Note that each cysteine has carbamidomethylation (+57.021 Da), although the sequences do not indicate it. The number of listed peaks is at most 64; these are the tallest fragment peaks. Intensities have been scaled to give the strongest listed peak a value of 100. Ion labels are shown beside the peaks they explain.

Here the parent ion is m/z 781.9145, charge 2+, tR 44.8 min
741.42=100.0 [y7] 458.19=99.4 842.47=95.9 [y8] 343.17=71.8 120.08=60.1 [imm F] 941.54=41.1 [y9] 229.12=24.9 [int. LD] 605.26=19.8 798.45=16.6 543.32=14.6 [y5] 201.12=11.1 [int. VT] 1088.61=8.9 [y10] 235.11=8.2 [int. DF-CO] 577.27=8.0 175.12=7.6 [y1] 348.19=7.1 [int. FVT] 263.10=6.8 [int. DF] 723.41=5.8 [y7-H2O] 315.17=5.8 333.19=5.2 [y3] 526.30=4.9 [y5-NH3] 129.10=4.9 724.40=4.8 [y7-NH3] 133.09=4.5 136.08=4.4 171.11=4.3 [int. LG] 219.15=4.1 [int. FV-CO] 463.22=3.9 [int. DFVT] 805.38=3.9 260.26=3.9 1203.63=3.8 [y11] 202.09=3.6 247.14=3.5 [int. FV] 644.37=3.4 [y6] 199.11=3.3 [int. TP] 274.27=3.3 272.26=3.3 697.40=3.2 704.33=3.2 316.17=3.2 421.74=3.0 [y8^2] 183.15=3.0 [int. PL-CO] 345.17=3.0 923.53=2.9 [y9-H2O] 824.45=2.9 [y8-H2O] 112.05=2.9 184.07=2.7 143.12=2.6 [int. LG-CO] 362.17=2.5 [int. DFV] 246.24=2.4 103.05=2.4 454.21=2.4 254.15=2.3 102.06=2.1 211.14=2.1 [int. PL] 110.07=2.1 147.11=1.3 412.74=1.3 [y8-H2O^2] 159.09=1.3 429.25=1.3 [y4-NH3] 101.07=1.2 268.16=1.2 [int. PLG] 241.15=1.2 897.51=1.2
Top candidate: M(+15.99)VLDFVTPTPLGTR
Certainty: 99%
Also possible: n/a
PTMs: oxidation on M1; Theoretical neutral mass: 1561.8174 Da; Error: -1.9 ppm; Intensity explained: 61%; Organism: Homo sapiens; Neutral mass: 1561.814 Da; Stretches of unproven order: M1-L3, P10-L11, G12-T13

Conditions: Derived from Homo sapiens. Recorded for this sample: run type: fraction series; strain: HCCLM3; material: cells; health: hepatocellular carcinoma; method: Q Exactive, data-dependent LC-MS/MS. Fragmentation used: HCD.